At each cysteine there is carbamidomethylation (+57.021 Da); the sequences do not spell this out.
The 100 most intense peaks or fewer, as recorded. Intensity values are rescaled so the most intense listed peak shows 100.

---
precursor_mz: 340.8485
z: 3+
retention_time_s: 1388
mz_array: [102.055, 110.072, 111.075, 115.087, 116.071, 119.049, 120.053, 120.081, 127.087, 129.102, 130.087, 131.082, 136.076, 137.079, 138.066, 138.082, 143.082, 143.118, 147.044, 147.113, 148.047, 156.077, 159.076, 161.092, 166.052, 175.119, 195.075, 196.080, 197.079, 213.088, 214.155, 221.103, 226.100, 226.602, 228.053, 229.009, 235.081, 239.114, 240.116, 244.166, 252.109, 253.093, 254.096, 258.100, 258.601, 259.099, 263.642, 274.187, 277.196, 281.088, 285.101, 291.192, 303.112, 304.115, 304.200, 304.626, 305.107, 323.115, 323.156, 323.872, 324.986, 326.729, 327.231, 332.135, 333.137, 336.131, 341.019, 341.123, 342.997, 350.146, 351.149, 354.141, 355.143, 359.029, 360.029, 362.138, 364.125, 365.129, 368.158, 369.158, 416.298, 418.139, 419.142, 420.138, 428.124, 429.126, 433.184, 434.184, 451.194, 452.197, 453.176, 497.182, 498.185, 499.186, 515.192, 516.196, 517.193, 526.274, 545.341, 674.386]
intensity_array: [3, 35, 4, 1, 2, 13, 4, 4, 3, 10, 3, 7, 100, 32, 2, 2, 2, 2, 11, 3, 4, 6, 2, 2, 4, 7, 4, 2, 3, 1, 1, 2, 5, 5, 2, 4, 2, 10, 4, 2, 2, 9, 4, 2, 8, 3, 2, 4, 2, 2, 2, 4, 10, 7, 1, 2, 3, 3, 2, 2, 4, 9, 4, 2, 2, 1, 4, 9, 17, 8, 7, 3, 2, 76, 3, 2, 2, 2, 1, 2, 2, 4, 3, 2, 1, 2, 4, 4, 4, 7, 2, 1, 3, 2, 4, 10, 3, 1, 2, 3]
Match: SASTEEIKR
Confidence: 0.90
Other candidates: none close
PTMs: none; Chemical formula: C41H73N13O17; Calculated mass: 1019.5247 Da; Share of listed intensity explained: 4%; Backbone bonds with an ion: 5 of 8; Observed mass: 1019.524 Da; Order not shown by the fragments: S1-A2, S3-T4, I7-K8
Assignments: 175.119 = y1, 416.298 = y3, 545.341 = y4, 674.386 = y5, 159.076 = b2, 131.082 = a2, 102.055 = imm. E

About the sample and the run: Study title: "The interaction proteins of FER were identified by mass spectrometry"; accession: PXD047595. Sampled organism(s): Arabidopsis thaliana. The sample: genotype: FER-GFP transgenic; treatment: FER-GFP pull-down. Cleavage enzyme: trypsin. The peptide ions were fragmented by HCD; the mass spectrometer was Q Exactive Plus.